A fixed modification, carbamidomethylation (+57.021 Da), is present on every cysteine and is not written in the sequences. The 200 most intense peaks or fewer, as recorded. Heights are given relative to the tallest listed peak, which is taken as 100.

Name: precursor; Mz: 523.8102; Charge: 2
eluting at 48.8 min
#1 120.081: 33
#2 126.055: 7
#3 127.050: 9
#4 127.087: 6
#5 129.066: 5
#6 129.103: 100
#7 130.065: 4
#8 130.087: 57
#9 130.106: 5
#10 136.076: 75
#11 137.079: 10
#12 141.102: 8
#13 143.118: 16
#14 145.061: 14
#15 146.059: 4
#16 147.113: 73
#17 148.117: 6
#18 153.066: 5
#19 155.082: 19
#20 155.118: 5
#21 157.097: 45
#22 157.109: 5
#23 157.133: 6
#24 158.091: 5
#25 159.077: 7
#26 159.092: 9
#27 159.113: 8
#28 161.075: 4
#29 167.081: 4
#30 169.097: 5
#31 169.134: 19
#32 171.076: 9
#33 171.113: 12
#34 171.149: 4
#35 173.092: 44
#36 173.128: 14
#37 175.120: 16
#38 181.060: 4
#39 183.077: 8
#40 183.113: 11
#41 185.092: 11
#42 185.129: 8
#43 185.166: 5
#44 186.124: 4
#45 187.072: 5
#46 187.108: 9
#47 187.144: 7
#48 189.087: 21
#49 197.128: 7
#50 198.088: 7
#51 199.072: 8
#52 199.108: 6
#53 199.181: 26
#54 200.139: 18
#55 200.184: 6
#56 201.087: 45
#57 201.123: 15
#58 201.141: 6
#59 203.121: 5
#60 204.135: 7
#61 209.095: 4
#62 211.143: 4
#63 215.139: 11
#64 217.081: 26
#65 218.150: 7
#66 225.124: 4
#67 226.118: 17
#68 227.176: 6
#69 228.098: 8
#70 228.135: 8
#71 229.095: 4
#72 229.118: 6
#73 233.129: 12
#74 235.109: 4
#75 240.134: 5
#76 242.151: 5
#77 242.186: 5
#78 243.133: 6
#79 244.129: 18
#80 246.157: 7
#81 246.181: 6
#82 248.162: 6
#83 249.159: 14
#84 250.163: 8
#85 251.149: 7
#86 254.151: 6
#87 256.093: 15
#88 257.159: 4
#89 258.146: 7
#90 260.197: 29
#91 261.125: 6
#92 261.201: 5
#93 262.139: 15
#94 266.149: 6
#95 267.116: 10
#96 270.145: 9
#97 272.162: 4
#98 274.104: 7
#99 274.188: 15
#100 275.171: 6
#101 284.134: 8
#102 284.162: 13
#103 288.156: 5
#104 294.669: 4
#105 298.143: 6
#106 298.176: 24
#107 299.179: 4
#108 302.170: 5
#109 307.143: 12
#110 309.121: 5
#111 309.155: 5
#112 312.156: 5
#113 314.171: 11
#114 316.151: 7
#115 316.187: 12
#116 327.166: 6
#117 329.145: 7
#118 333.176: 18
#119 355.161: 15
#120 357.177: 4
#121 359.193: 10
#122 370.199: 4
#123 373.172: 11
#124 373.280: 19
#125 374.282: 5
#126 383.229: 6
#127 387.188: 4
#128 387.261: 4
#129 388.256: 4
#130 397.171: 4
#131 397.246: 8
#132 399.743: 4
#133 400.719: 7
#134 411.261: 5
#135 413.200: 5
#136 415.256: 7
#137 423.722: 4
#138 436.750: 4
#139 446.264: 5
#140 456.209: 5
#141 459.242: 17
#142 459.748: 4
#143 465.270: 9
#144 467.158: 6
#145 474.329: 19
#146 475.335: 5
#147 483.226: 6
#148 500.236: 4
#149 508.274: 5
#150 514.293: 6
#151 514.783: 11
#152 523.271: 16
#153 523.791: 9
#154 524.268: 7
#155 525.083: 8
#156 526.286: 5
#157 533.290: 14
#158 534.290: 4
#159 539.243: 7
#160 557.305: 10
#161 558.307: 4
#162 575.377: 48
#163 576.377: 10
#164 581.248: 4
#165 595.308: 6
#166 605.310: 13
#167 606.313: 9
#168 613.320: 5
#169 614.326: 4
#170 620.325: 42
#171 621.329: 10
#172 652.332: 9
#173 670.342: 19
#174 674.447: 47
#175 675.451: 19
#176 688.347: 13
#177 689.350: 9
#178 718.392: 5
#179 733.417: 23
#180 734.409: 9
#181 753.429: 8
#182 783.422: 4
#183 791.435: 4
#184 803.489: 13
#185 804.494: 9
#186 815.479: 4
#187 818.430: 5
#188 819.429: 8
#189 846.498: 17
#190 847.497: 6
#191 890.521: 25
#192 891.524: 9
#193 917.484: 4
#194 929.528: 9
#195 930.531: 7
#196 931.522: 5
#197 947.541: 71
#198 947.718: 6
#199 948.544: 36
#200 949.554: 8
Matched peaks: 147.11 -> y1 +K | 260.20 -> y2 +I | 373.28 -> y3 +L | 474.33 -> y4 +T | 575.38 -> y5 +T | 674.45 -> y6 +V | 803.49 -> y7 +E | 890.52 -> y8 +S | 947.54 -> y9 +G | 157.10 -> b2 +VG | 244.13 -> b3 +S | 373.17 -> b4 +E | 130.09 -> y1-NH3 | 242.19 -> y2-H2O | 929.53 -> y9-H2O | 465.27 -> y9-H2O²⁺ | 226.12 -> b3-H2O | 355.16 -> b4-H2O | 129.10 -> a2 | 256.09 -> GSE-H2O internal | 274.10 -> GSE internal | 284.16 -> VTT-H2O internal | 298.18 -> TTL-H2O internal | 302.17 -> VTT internal | 316.15 -> SEV internal | 316.19 -> TTL internal | 415.26 -> VTTL internal | 130.11 -> a2 isotope | 148.12 -> y1 isotope | 261.20 -> y2 isotope | 299.18 -> TTL-H2O internal isotope | 374.28 -> y3 isotope | 475.34 -> y4 isotope | 576.38 -> y5 isotope | 675.45 -> y6 isotope | 804.49 -> y7 isotope | 891.52 -> y8 isotope | 930.53 -> y9-H2O isotope | 948.54 -> y9 isotope | 949.55 -> y9 2nd isotope
Top hit: VGSEVTTLIK (0.99)
Modified residues: none; Calculated mass: 1045.6019 Da; Precursor mass error: +3.7 ppm; Matched intensity: 36%; Backbone bonds with an ion: 9 of 9; Precursor neutral mass: 1045.606 Da

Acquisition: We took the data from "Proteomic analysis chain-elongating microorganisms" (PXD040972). Conditions of this sample: organism: Clostridium kluyveri-dominated enrichment culture; material: cell pellet; medium: mineral medium. For digestion, trypsin was used. Data were collected with HCD fragmentation on Q Exactive.